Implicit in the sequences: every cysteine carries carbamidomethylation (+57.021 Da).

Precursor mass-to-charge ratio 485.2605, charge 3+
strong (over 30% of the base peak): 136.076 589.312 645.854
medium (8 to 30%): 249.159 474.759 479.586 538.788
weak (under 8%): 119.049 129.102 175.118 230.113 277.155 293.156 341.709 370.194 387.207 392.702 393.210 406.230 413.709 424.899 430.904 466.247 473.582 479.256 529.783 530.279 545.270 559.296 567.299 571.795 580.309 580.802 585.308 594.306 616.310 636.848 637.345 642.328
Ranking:
- YLTQHERIHTR (99%)
Modifications: none | Error: +0.7 ppm | Matched intensity: 89% | Neutral mass: 1452.760 Da | Order not fixed by the main ion series: R7-T10
Annotation: {"imm. Y": 136.076, "y1": 175.118, "int TQ": 230.113, "a2": 249.159, "b2": 277.155, "y5^2+": 341.709, "y9^3+": 393.210, "y6^2+": 406.230, "y10^3+": 430.904, "y7-NH3^2+": 466.247, "y7^2+": 474.759, "prec-H2O^3+": 479.256, "prec-NH3^3+": 479.586, "y8-H2O^2+": 529.783, "y8-NH3^2+": 530.279, "y8^2+": 538.788, "y9-H2O^2+": 580.309, "b9-H2O^2+": 580.802, "y9^2+": 589.312, "y10-H2O^2+": 636.848, "y10-NH3^2+": 637.345, "y10^2+": 645.854}

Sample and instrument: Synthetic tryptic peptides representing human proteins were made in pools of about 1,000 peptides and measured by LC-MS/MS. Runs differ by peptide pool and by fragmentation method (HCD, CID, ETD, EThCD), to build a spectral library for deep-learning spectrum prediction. Recorded for this sample: run type: standard; material: synthetic tryptic peptide pool. Data were collected with HCD fragmentation on Orbitrap Fusion ETD. Source: synthetic peptides.